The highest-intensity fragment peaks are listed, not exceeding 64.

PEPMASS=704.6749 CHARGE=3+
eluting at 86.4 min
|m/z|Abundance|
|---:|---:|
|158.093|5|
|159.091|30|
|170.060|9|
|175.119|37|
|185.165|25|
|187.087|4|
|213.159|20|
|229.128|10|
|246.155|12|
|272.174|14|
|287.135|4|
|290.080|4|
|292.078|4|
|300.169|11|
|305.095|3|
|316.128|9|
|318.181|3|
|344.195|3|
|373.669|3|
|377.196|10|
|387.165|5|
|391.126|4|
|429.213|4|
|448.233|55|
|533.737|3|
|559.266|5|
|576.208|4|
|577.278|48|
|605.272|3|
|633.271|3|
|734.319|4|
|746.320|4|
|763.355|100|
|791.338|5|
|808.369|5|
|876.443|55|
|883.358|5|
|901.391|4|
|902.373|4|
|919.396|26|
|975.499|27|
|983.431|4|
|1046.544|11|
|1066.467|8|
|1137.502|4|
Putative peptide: VLMC[Carbamidomethyl]ETGQFAVLWEAMAR
Posterior probability: 0.99
Mods: carbamidomethylation on C4
Molecular formula: C93H146N24O26S3
Theoretical neutral mass: 2111.0002 Da
Precursor mass error: +1.3 ppm
Explained intensity: 94%
Backbone bonds with an ion: 15 of 17
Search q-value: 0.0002
From protein: Serine--glyoxylate aminotransferase (SAMN04488557_2637, A0A1I7NM13)
Position in protein: 87-104
Precursor neutral mass: 2111.003 Da
Order not shown by the fragments: V1-L2, C4-E5
Matched peaks:
763.355 y(6)
448.233 y(4)
876.443 y(7)
577.278 y(5)
175.119 y(1)
159.091 imm(W)
975.499 y(8)
919.396 b(8)
185.165 a(2)
213.159 b(2)
272.174 int(LW-CO)
246.155 y(2)
300.169 int(LW)
1046.544 y(9)
377.196 y(3)
229.128 y(2)-NH3
316.128 int(WE)
1066.467 b(9)
387.165 int(WEA)
158.093 y(1)-NH3
791.338 b(7)
559.266 y(5)-H2O
901.391 b(8)-H2O
902.373 b(8)-NH3
287.135 int(TGQ)
429.213 int(LWE)
746.320 y(6)-NH3
734.319 b(6)
1137.502 b(10)
391.126 int(C[Carbamidomethyl]ET)
292.078 int(MC[Carbamidomethyl])
290.080 int(C[Carbamidomethyl]E)
633.271 b(5)
318.181 int(FAV)
373.669 y(6)-NH3++
344.195 b(3)
605.272 a(5)

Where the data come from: Source species: Hyphomicrobium sp. MC8b. The sample: strain: MC8b; material: cells; medium: mineral minimal medium; time: exponential phase; genome: PRJEB40967. The digesting enzyme was trypsin. Acquired on Q Exactive HF.